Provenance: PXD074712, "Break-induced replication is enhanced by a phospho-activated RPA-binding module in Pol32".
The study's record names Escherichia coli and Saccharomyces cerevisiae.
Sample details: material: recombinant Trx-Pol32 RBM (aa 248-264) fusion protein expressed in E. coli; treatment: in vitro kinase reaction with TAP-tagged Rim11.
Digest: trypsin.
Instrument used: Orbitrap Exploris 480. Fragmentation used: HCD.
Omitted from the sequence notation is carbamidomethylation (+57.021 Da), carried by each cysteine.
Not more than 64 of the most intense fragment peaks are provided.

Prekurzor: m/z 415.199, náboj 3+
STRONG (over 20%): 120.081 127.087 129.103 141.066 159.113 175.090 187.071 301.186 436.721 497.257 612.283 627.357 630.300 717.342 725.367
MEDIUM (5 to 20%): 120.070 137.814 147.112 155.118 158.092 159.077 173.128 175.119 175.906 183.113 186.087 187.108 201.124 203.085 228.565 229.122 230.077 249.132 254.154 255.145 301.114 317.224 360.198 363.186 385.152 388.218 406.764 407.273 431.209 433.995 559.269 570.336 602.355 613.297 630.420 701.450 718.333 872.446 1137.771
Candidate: ADNAFLDHGQR
Reliability: 0.99
PTMs: none; Molecular formula: C52H78N18O18; Calculated mass: 1242.5741 Da; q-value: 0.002; Protein: Peptidyl-prolyl cis-trans isomerase A (ppiA, P0AFL5); Position in protein: 132-142; Measured neutral mass: 1242.575 Da; Peptide ends: one end was not made by the enzyme; Residues whose order the peaks leave open: A1-D2, G9-Q10
Fragment ions: y1 = 175.119 | y3 = 360.198 | y4 = 497.257 | y4²⁺ = 249.132 | y5 = 612.283 | y6 = 725.367 | y6²⁺ = 363.186 | y7²⁺ = 436.721 | b2 = 187.071 | b3 = 301.114 | y1-NH3 = 158.092 | a2 = 159.077 | imm. F = 120.081